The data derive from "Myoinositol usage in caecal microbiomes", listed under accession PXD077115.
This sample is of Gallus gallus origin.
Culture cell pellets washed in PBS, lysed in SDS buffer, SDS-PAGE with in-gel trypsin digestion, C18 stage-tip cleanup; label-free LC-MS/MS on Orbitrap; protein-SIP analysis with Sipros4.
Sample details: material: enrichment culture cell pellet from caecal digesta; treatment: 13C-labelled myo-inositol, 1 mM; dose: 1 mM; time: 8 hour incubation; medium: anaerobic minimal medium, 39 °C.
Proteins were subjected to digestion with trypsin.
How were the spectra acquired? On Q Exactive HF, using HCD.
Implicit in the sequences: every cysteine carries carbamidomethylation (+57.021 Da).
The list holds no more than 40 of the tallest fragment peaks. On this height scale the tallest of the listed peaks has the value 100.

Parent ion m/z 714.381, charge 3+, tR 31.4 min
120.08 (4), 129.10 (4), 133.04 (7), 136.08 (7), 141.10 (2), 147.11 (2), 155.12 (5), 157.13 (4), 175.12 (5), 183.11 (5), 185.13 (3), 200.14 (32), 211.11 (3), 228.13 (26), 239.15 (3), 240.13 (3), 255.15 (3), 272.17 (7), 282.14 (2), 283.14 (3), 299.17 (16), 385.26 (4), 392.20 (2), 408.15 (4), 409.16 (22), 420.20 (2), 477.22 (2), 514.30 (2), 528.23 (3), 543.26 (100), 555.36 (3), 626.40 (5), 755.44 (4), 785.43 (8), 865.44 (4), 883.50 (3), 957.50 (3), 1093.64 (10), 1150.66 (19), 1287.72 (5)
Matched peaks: 175.12 y1 +R, 272.17 y2 +P, 385.26 y3 +I, 555.36 y5 +AV, 626.40 y6 +A, 755.44 y7 +E, 883.50 y8 +Q, 1093.64 y10 +PL, 1150.66 y11 +G, 1287.72 y12 +H, 785.43 y15++ +PAN, 865.44 y16++ +C, 957.50 y18++ +AL, 228.13 b2 +NL, 299.17 b3 +A, 255.15 y2-NH3, 211.11 b2-NH3, 282.14 b3-NH3, 200.14 a2, 157.13 int(LA-CO), 185.13 int(LA), 283.14 int(PAN), 420.20 int(PANH), 477.22 int(PANHG), 133.04 immonium C(cam)
Shortlist:
1. NLALCPANHGPLQEAAVIPR: 99%
Mods: only the fixed ones | Theoretical neutral mass: 2140.1211 Da | Bond coverage: 14 of 19 | Source protein: Junction plakoglobin (JUP, A0A8V0ZIZ1) | Taxon: Gallus gallus | Order not fixed by the main ion series: N1-L2, P6-N8, P11-L12, A16-V17